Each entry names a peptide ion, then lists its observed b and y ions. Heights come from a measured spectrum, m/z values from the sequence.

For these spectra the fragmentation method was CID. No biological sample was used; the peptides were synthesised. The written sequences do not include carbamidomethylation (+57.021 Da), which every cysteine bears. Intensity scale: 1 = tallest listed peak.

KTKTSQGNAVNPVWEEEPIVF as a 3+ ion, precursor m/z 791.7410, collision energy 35
265.155: 0.045 [y2]
358.245: 0.002 [b3]
366.206: 0.001 [b7 2+]
378.239: 0.001 [y3]
423.227: 0.004 [b8 2+]
458.746: 0.007 [b9 2+]
459.293: 0.004 [b4]
475.292: 0.037 [y4]
508.280: 0.040 [b10 2+]
546.325: 0.004 [b5]
565.302: 0.090 [b11 2+]
604.334: 0.009 [y5]
613.828: 0.007 [b12 2+]
663.362: 0.049 [b13 2+]
674.383: 0.012 [b6]
731.405: 0.176 [b7]
733.377: 0.009 [y6]
756.402: 0.055 [b14 2+]
820.923: 0.019 [b15 2+]
845.448: 0.002 [b8]
862.419: 0.012 [y7]
885.444: 0.038 [b16 2+]
916.485: 0.003 [b9]
949.966: 0.258 [b17 2+]
998.492: 0.018 [b18 2+]
1015.553: 0.008 [b10]
1048.499: 0.014 [y8]
1055.034: 1.000 [b19 2+]
1072.537: 0.003 [y19 2+]
1104.568: 0.859 [b20 2+]
1123.060: 0.002 [y20 2+]
1129.596: 0.003 [b11]
1147.567: 0.001 [y9]
1226.649: 0.001 [b12]
1244.620: 0.025 [y10]
1325.717: 0.001 [b13]
1358.663: 0.015 [y11]
1457.731: 0.001 [y12]
1528.768: 0.002 [y13]

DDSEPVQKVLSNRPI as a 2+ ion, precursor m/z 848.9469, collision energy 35
318.093: 0.010 [b3]
385.256: 0.026 [y3]
447.136: 0.018 [b4]
450.209: 0.003 [b8 2+]
499.299: 0.056 [y4]
527.822: 0.040 [y9 2+]
544.189: 0.014 [b5]
556.285: 0.006 [b10 2+]
577.356: 0.014 [y10 2+]
586.331: 0.324 [y5]
599.801: 0.005 [b11 2+]
625.883: 1.000 [y11 2+]
643.257: 0.029 [b6]
690.404: 0.053 [y12 2+]
699.415: 0.480 [y6]
733.920: 0.845 [y13 2+]
734.873: 0.341 [b13 2+]
771.316: 0.041 [b7]
783.400: 0.057 [b14 2+]
791.433: 0.566 [y14 2+]
798.483: 0.416 [y7]
899.411: 0.021 [b8]
926.578: 0.251 [y8]
998.479: 0.155 [b9]
1054.637: 0.224 [y9]
1111.563: 0.113 [b10]
1153.705: 0.026 [y10]
1198.595: 0.022 [b11]
1250.758: 0.211 [y11]
1312.638: 0.009 [b12]
1379.801: 0.002 [y12]
1466.833: 0.003 [y13]
1468.739: 0.019 [b13]

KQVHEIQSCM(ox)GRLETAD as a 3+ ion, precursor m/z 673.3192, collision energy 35
205.082: 0.052 [y2]
247.148: 0.007 [b4 2+]
257.161: 0.009 [b2]
306.130: 0.056 [y3]
311.669: 0.030 [b5 2+]
356.229: 0.038 [b3]
368.211: 0.055 [b6 2+]
381.193: 0.005 [y7 2+]
432.240: 0.160 [b7 2+]
435.172: 0.019 [y4]
475.756: 0.110 [b8 2+]
493.288: 0.087 [b4]
534.726: 0.024 [y9 2+]
548.256: 0.071 [y5]
555.772: 0.133 [b9 2+]
578.242: 0.101 [y10 2+]
622.331: 0.105 [b5]
629.289: 0.685 [b10 2+]
642.271: 0.208 [y11 2+]
657.800: 0.043 [b11 2+]
698.813: 0.034 [y12 2+]
704.357: 0.049 [y6]
735.415: 0.257 [b6]
735.851: 0.257 [b12 2+]
761.379: 0.143 [y7]
763.335: 0.063 [y13 2+]
792.393: 0.231 [b13 2+]
831.864: 0.178 [y14 2+]
856.914: 1.000 [b14 2+]
863.473: 0.109 [b7]
881.398: 0.062 [y15 2+]
907.438: 0.820 [b15 2+]
908.414: 0.270 [y8]
942.956: 0.539 [b16 2+]
945.428: 0.096 [y16 2+]
950.505: 0.039 [b8]
1068.445: 0.051 [y9]
1110.536: 0.009 [b9]
1155.477: 0.117 [y10]
1257.571: 0.001 [b10]
1283.536: 0.010 [y11]
1396.620: 0.005 [y12]
1525.662: 0.003 [y13]

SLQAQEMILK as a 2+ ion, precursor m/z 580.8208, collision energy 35
201.123: 0.102 [b2]
260.197: 0.139 [y2]
329.182: 0.130 [b3]
373.281: 0.130 [y3]
381.215: 0.006 [y6 2+]
400.219: 0.116 [b4]
480.763: 1.000 [y8 2+]
504.321: 0.154 [y4]
528.278: 0.075 [b5]
537.305: 0.030 [y9 2+]
633.364: 0.203 [y5]
657.320: 0.078 [b6]
761.423: 0.246 [y6]
788.361: 0.105 [b7]
832.460: 0.691 [y7]
901.445: 0.179 [b8]
960.518: 0.455 [y8]
1014.529: 0.206 [b9]

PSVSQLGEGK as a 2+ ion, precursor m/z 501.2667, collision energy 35
147.113: 0.010 [y1]
185.092: 0.132 [b2]
204.134: 0.330 [y2]
284.160: 0.093 [b3]
316.174: 0.006 [y6 2+]
333.177: 0.019 [y3]
359.690: 0.003 [y7 2+]
371.193: 0.076 [b4]
390.198: 0.247 [y4]
409.224: 0.025 [y8 2+]
452.740: 0.016 [y9 2+]
612.335: 0.095 [b6]
631.341: 0.108 [y6]
669.357: 0.021 [b7]
718.373: 1.000 [y7]
798.399: 0.536 [b8]
817.441: 0.492 [y8]
855.421: 0.030 [b9]
904.473: 0.473 [y9]